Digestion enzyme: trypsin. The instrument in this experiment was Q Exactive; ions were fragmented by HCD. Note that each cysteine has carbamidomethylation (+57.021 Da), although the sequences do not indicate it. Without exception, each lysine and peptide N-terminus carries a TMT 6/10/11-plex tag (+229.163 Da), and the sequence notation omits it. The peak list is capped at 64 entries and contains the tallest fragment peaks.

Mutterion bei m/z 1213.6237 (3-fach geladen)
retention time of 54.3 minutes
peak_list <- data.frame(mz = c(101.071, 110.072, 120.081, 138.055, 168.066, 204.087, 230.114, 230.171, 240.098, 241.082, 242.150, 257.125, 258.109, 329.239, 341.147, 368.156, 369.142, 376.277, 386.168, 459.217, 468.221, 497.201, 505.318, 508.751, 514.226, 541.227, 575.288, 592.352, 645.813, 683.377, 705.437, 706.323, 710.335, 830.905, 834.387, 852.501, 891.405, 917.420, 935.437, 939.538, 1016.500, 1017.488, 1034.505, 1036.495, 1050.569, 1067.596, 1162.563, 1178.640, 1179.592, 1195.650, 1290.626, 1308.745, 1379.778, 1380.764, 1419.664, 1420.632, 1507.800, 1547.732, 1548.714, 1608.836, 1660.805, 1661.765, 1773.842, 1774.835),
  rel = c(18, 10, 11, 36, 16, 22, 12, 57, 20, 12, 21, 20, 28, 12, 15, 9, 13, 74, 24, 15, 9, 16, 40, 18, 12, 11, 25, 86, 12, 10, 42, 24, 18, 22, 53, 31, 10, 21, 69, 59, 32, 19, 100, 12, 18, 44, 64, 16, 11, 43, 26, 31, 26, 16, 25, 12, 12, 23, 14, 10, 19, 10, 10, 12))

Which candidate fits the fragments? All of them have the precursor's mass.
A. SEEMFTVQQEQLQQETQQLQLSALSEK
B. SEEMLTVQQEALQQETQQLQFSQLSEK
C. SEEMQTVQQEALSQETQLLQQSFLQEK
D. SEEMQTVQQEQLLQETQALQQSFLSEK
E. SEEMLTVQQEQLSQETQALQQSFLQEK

D
Matched fragment ions of the b and y series: 6 for A, 9 for B, 10 for C, 20 for D and 4 for E.

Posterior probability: 0.99
Ion assignments: [(376.277, "y1+ +K"), (505.318, "y2+ +E"), (592.352, "y3+ +S"), (705.437, "y4+ +L"), (852.501, "y5+ +F"), (939.538, "y6+ +S"), (1067.596, "y7+ +Q"), (1195.650, "y8+ +Q"), (1308.745, "y9+ +L"), (1379.778, "y10+ +A"), (575.288, "b3+ +SEE"), (706.323, "b4+ +M"), (834.387, "b5+ +Q"), (935.437, "b6+ +T"), (1034.505, "b7+ +V"), (1162.563, "b8+ +Q"), (1290.626, "b9+ +Q"), (1419.664, "b10+ +E"), (1547.732, "b11+ +Q"), (1660.805, "b12+ +L"), (1050.569, "y7-NH3+"), (1178.640, "y8-NH3+"), (917.420, "b6-H2O+"), (1016.500, "b7-H2O+"), (1017.488, "b7-NH3+"), (230.114, "internal-QT"), (240.098, "internal-QE-H2O"), (242.150, "internal-QL"), (257.125, "internal-QQ"), (258.109, "internal-QE"), (368.156, "internal-QQE-H2O"), (386.168, "internal-QQE"), (514.226, "internal-QQEQ"), (101.071, "imm Q"), (120.081, "imm F"), (230.171, "tag ion")]